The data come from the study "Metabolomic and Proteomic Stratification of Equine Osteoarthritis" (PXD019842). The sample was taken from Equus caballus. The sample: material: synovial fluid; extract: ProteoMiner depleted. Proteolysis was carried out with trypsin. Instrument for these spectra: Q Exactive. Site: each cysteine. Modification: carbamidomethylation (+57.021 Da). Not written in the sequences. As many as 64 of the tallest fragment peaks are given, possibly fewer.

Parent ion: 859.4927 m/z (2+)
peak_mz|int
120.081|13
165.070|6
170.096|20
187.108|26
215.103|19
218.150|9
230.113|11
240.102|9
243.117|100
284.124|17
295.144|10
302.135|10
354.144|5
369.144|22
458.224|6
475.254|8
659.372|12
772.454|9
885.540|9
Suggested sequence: DVSLTAFVLIALQEAK
Assignment confidence: 90%
Modified residues: none | Molecular formula: C79H132N18O24 | Theoretical neutral mass: 1716.9662 Da | Matched intensity: 43% | Backbone bonds with an ion: 7 of 15 | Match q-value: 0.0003 | Neutral mass: 1716.971 Da
Peak annotations: 120.081: imm. F, 187.108: a2, 215.103: b2, 218.150: y2, 284.124: b3-H2O, 302.135: b3, 458.224: y4-NH3, 475.254: y4, 659.372: y6, 772.454: y7, 885.540: y8